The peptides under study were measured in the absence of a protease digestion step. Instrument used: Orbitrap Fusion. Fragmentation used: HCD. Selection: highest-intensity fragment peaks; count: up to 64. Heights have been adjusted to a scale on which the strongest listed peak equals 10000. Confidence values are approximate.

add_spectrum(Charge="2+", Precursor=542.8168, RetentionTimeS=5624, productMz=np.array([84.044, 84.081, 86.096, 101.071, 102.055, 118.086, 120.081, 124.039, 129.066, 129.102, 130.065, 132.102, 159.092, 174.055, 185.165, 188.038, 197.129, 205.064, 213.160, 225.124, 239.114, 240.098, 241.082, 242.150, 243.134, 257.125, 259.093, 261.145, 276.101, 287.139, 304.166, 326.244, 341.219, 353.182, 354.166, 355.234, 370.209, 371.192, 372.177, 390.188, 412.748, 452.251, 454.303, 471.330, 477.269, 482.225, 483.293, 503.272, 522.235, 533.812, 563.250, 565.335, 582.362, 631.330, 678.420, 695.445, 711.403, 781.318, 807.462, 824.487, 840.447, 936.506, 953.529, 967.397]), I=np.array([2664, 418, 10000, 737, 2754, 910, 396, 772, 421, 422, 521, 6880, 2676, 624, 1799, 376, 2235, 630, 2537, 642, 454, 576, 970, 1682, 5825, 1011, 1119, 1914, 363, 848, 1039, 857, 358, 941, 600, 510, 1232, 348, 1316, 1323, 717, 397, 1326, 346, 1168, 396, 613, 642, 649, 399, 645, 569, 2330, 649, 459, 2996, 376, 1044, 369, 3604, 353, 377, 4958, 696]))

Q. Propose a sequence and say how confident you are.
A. VLLQQIEEL, probability 98%

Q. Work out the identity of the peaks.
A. imm(L/I) at 86.096 | y(1) at 132.102 | y(2)-H2O at 243.134 | b(8) at 953.529 | b(7) at 824.487 | b(6) at 695.445 | imm(E) at 102.055 | imm(E-H2O) at 84.044 | b(2) at 213.160 | b(5) at 582.362 | y(2) at 261.145 | a(2) at 185.165 | internal LQ at 242.150 | b(4) at 454.303 | y(3) at 390.188 | y(3)-H2O at 372.177 | internal LQQ at 370.209 | internal EE at 259.093 | internal QQ at 257.125 | internal EE-H2O at 241.082 | internal QIE-H2O at 353.182 | b(3) at 326.244 | imm(Q) at 101.071 | y(5) at 631.330 | y(4) at 503.272 | internal LLQQ at 483.293 | b(5)-NH3 at 565.335 | internal LLQ at 355.234 | b(6)-NH3 at 678.420 | precursor-H2O 2+ at 533.812 | b(8)-NH3 at 936.506 | b(7)-NH3 at 807.462 | internal QIE at 371.192

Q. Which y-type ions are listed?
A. y1, y2, y3, y4 and y5.

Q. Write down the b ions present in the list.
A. b2, b3, b4, b5, b6, b7 and b8.

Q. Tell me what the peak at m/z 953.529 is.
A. That peak, m/z 953.529, is b(8): the first 8 residues (VLLQQIEE), charge 1+.